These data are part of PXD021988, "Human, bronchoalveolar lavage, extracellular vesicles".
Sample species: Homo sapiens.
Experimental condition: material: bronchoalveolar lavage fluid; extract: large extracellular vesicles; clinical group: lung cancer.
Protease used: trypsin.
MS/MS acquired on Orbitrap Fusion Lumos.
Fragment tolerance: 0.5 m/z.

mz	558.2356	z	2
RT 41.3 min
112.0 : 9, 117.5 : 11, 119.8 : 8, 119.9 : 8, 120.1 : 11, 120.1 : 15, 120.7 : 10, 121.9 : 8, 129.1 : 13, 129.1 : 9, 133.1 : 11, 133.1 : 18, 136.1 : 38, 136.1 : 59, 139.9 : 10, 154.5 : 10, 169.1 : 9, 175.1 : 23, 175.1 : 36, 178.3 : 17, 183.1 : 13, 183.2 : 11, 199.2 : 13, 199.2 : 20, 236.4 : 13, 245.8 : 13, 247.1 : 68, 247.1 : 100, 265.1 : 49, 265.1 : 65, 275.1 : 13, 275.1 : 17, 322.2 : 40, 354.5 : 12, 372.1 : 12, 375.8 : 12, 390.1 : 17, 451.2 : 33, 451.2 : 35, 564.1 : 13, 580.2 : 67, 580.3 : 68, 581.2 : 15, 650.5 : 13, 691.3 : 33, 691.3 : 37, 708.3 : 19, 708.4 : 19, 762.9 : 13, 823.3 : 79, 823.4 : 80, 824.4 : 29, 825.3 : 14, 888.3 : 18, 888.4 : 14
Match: EYDQEEFR (99%)
Modifications: none
Monoisotopic mass: 1114.4567 Da
Precursor error: -0.1 ppm
Source protein: Radial spoke head 1 homolog (RSPH1, Q8WYR4)
Precursor neutral mass: 1114.457 Da
Residues the ladder does not order: E1-Y2
Peaks accounted for: 120.1 (immonium F), 136.1 (immonium Y), 175.1 (y1), 265.1 (a2), 275.1 (b2-H2O), 322.2 (y2), 390.1 (b3-H2O), 451.2 (y3), 580.3 (y4), 581.2 (y4 isotope), 708.4 (y5), 823.4 (y6), 824.4 (y6 isotope)